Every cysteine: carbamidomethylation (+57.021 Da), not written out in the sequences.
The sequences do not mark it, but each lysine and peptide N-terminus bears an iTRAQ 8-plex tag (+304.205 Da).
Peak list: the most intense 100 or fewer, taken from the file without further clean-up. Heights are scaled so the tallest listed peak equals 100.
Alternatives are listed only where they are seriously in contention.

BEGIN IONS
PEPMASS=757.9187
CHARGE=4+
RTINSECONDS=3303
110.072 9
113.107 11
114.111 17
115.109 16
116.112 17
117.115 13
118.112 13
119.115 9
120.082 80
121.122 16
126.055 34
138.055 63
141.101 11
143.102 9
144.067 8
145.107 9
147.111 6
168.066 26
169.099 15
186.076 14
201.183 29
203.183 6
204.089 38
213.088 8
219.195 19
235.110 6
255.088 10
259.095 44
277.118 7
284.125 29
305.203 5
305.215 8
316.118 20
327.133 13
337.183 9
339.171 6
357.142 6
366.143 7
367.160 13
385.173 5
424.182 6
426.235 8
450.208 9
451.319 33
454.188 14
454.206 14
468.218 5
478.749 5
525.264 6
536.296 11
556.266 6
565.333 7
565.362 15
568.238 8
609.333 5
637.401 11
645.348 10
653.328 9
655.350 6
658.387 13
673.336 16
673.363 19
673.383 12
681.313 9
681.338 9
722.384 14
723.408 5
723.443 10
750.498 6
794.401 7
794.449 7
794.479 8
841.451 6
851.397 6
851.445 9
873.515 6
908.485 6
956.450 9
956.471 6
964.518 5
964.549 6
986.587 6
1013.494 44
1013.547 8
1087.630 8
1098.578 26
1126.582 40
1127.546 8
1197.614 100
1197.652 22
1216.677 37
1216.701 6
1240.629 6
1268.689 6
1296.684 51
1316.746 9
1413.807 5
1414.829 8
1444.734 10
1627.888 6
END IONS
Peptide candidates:
1. RPSVELTEVVFQQLQEFENK (prob. 90%)
PTMs: only the fixed ones
Molecular formula: C122[13C]14H218N34[15N]2O41
Matched intensity: 19%
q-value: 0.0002
Order not shown by the fragments: R1-E5, F11-L14, Q15-E18
Assignments:
1216.677 → b8
451.319 → y1
1098.578 → y6
116.112 → reporter
114.111 → reporter
121.122 → reporter
115.109 → reporter
565.362 → y2
117.115 → reporter
658.387 → b9^2
118.112 → reporter
113.107 → reporter
119.115 → reporter
305.215 → intact tag
1087.630 → b7
1013.547 → y14-17^2
1414.829 → b10
873.515 → b5
986.587 → b6

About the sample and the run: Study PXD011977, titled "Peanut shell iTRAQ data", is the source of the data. The sample was sourced from Arachis hypogaea. Recorded for this sample: run type: fraction series; material: shell; extract: high-pH reversed-phase peptide fraction; itraq channels: mixed treatment conditions. Proteins were proteolysed with trypsin. Note that the instrument was TripleTOF 5600.